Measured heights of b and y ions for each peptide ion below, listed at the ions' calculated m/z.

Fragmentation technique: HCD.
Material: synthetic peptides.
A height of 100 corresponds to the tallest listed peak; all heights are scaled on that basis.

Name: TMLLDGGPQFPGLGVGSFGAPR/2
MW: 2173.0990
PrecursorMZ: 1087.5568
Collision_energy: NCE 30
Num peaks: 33
175.1190 2 y1
233.0954 25 b2
272.1717 13 y2
343.2088 3 y3
346.1795 18 b3
400.2303 7 y4
459.2636 2 b4
547.2987 4 y5
557.8038 2 y12(2+)
574.2905 3 b5
631.3380 2 y13(2+)
634.3307 3 y6
688.3334 3 b7
691.3522 16 y7
743.8937 4 y15(2+)
772.4044 1 y16(2+)
785.3862 1 b8
790.4206 4 y8
847.4421 20 y9
913.4448 3 b9
914.9706 1 y19(2+)
960.5261 3 y10
1017.5476 6 y11
1060.5132 4 b10
1114.6003 100 y12
1261.6688 16 y13
1327.6715 1 b13
1389.7274 1 y14
1486.7802 15 y15
1543.8016 4 y16
1600.8230 8 y17
1715.8500 5 y18
1828.9341 1 y19

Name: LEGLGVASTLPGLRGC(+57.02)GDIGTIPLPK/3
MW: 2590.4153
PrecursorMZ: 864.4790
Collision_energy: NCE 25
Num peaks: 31
147.1128 1 y1
243.1339 20 b2
244.1656 11 y2
284.1969 1 y5(2+)
300.1554 28 b3
413.2395 13 b4
454.3024 14 y4
470.2609 7 b5
569.3293 21 b6
614.3237 1 y12(2+)
640.3665 8 b7
692.3743 4 y13(2+)
725.4556 3 y7
727.3985 4 b8
777.4271 2 y15(2+)
825.9534 55 y16(2+)
828.4462 3 b9
838.5397 4 y8
877.4487 1 b18(2+)
882.4955 16 y17(2+)
933.0193 21 y18(2+)
941.5302 5 b10
976.5353 47 y19(2+)
1010.5881 1 y10
1012.0539 100 y20(2+)
1061.5881 17 y21(2+)
1069.5674 2 b22(2+)
1090.0988 53 y22(2+)
1146.6409 4 y23(2+)
1175.1516 17 y24(2+)
1239.6729 1 y25(2+)

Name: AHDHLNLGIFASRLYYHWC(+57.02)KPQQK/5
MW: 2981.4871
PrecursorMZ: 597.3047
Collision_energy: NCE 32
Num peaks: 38
147.1128 21 y1
209.1033 33 b2
231.0982 9 b4(2+)
275.1714 11 y2
287.6403 14 b5(2+)
324.1302 20 b3
344.6617 100 b6(2+)
401.2037 17 b7(2+)
429.7145 22 b8(2+)
461.1891 65 b4
478.2530 5 b13(3+)
486.2565 4 b9(2+)
487.7475 24 y7(2+)
500.2827 49 y4
556.2769 13 y8(2+)
574.2732 23 b5
598.6350 5 y13(3+)
622.3140 11 y14(3+)
628.3777 16 y5
670.3428 8 b17(3+)
671.3369 48 y15(3+)
688.3162 35 b6
709.0315 16 y16(3+)
716.8759 6 b13(2+)
728.0387 71 y17(3+)
732.3693 6 b18(3+)
765.7333 24 y18(3+)
773.4178 7 b14(2+)
788.4083 35 y6
801.4002 6 b7
803.7477 15 y19(3+)
854.9495 8 b15(2+)
858.4217 14 b8
925.4710 6 y22(3+)
936.4812 15 b16(2+)
974.4877 22 y7
1006.5016 18 y15(2+)
1091.5543 12 y17(2+)

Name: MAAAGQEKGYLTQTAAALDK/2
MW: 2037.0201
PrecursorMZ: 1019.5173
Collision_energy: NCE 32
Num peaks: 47
147.1128 30 y1
203.0849 27 b2
262.1397 65 y2
274.1220 57 b3
345.1591 24 b4
375.2238 57 y3
402.1806 9 b5
446.2609 73 y4
517.2980 52 y5
530.2391 19 b6
588.3351 36 y6
611.3002 4 b12(2+)
659.2817 26 b7
675.3295 13 b13(2+)
689.3828 37 y7
690.3801 15 y13(2+)
725.8534 21 b14(2+)
761.3719 15 b15(2+)
787.3767 14 b8
796.8905 12 b16(2+)
817.4414 18 y8
832.4091 7 b17(2+)
844.3982 17 b9
847.4414 37 y16(2+)
882.9600 41 y17(2+)
918.4785 88 y18(2+)
918.4891 88 y9
946.4645 5 b19(2+)
953.9971 15 y19(2+)
1007.4615 27 b10
1031.5731 33 y10
1120.5455 32 b11
1194.6365 19 y11
1221.5933 17 b12
1251.6580 100 y12
1349.6519 9 b13
1379.7529 41 y13
1450.6995 9 b14
1508.7955 30 y14
1521.7366 5 b15
1592.7737 10 b16
1636.8541 7 y15
1663.8108 11 b17
1693.8755 17 y16
1764.9126 4 y17
1776.8949 5 b18
1891.9219 7 b19

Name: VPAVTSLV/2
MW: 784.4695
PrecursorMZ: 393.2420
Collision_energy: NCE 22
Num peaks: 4
118.0863 100 y1
231.1703 25 y2
555.3137 40 b6
668.3978 66 b7

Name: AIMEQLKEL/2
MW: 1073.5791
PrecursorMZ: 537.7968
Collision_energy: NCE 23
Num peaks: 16
132.1019 38 y1
185.1284 48 b2
261.1445 9 y2
316.1689 9 b3
389.2395 16 y3
445.2115 5 b4
445.7362 44 y7(2+)
472.2495 17 b8(2+)
502.3235 6 y4
573.2701 10 b5
630.3821 12 y5
686.3542 20 b6
759.4247 37 y6
814.4492 9 b7
890.4652 100 y7
943.4918 37 b8

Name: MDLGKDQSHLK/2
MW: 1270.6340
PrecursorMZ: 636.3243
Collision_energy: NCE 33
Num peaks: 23
147.1128 42 y1
247.0747 100 b2
260.1969 28 y2
360.1588 11 b3
397.2558 11 y3
417.1802 3 b4
428.2378 12 y7(2+)
456.7485 38 y8(2+)
484.2878 12 y4
506.7295 30 b9(2+)
513.2905 92 y9(2+)
563.2715 10 b10(2+)
570.8040 43 y10(2+)
612.3464 15 y5
660.3021 11 b6
727.3734 54 y6
788.3607 4 b7
855.4683 17 y7
875.3928 8 b8
912.4897 73 y8
1012.4517 18 b9
1125.5358 10 b10
1140.6007 12 y10

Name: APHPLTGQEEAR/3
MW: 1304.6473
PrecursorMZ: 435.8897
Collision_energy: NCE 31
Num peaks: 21
169.0972 8 b2
175.1190 26 y1
188.1030 3 y3(2+)
246.1561 49 y2
306.1561 29 b3
309.1739 3 b6(2+)
337.6847 5 b7(2+)
375.1987 53 y3
395.6881 2 y7(2+)
401.7140 3 b8(2+)
403.2088 6 b4
500.7565 3 y9(2+)
504.2412 100 y4
516.2929 27 b5
617.3406 13 b6
632.2998 13 y5
674.3621 16 b7
689.3213 19 y6
790.3690 6 y7
802.4206 9 b8
1000.5058 4 y9

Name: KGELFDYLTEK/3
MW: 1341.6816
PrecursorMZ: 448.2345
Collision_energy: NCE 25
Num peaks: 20
147.1128 26 y1
186.1237 3 b2
189.1052 2 y3(2+)
245.6472 9 y4(2+)
276.1554 14 y2
288.1630 2 b5(2+)
315.1663 10 b3
327.1789 12 y5(2+)
345.6765 2 b6(2+)
377.2031 85 y3
384.6924 2 y6(2+)
428.2504 100 b4
490.2871 78 y4
575.3188 30 b5
653.3505 45 y5
690.3457 80 b6
768.3774 54 y6
853.4091 33 b7
915.4458 2 y7
966.4931 3 b8

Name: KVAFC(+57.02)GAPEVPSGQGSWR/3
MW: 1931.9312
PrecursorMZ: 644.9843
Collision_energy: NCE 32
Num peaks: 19
175.1190 7 y1
228.1707 1 b2
361.1983 1 y2
416.2127 2 b8(2+)
437.7119 70 y8(2+)
487.2462 2 y9(2+)
505.2518 10 y4
606.3068 2 b5
633.3104 4 y5
663.3283 4 b6
690.3318 22 y6
734.3654 30 b7
777.3638 36 y7
853.3912 32 y16(2+)
874.4166 100 y8
960.4608 47 b9
973.4850 4 y9
1059.5292 24 b10
1199.5803 2 y11

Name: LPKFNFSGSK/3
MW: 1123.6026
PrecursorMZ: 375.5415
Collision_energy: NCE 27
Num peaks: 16
147.1128 7 y1
189.6028 1 y4(2+)
211.1441 1 b2
234.1448 5 y2
263.1370 1 y5(2+)
291.1663 11 y3
378.1983 21 y4
457.7402 27 y8(2+)
486.3075 1 b4
506.2665 100 y9(2+)
525.2667 8 y5
600.3504 2 b5
639.3097 12 y6
747.4188 1 b6
786.3781 63 y7
914.4730 14 y8

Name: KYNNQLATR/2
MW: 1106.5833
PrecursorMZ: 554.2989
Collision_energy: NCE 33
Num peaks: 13
175.1190 15 y1
276.1666 7 y2
292.1656 7 b2
347.2037 13 y3
406.2085 5 b3
460.2878 17 y4
490.2514 3 y8(2+)
588.3464 15 y5
648.3100 3 b5
702.3893 28 y6
816.4323 95 y7
832.4312 2 b7
979.4955 100 y8

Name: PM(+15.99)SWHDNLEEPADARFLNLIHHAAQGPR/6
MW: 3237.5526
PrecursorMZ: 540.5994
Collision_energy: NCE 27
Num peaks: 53
136.5895 1 y2(2+)
165.1002 2 y3(2+)
175.1190 5 y1
229.1295 3 y4(2+)
245.0954 8 b2
264.6481 1 y5(2+)
272.1717 8 y2
291.8195 2 y8(3+)
300.1666 1 y6(2+)
328.1365 5 b5(2+)
329.1932 37 y3
329.5141 4 y9(3+)
332.1275 2 b3
367.2088 7 y10(3+)
368.6961 29 y7(2+)
385.6500 10 b6(2+)
405.2231 2 y11(3+)
437.2256 87 y8(2+)
442.6714 51 b7(2+)
457.2518 30 y4
493.7676 37 y9(2+)
499.2134 58 b8(2+)
518.2068 1 b4
528.2889 12 y5
543.9744 2 y14(3+)
563.7347 92 b9(2+)
567.6534 33 y15(3+)
589.2581 2 b15(3+)
599.3260 24 y6
605.9957 95 y16(3+)
607.3311 13 y11(2+)
628.2560 100 b10(2+)
629.6747 42 y17(3+)
638.2809 8 b16(3+)
655.2657 3 b5
662.0256 93 y18(3+)
675.9756 5 b17(3+)
676.7824 2 b11(2+)
705.0399 10 y19(3+)
713.9899 18 b18(3+)
736.3849 17 y7
748.0540 3 y20(3+)
769.8145 7 b13(2+)
770.2927 7 b6
835.0656 1 b21(3+)
873.4438 5 y8
884.3356 3 b7
997.4196 3 b8
1013.4598 2 b17(2+)
1070.4813 7 b18(2+)
1126.4623 3 b9
1183.5653 1 b20(2+)
1255.5048 4 b10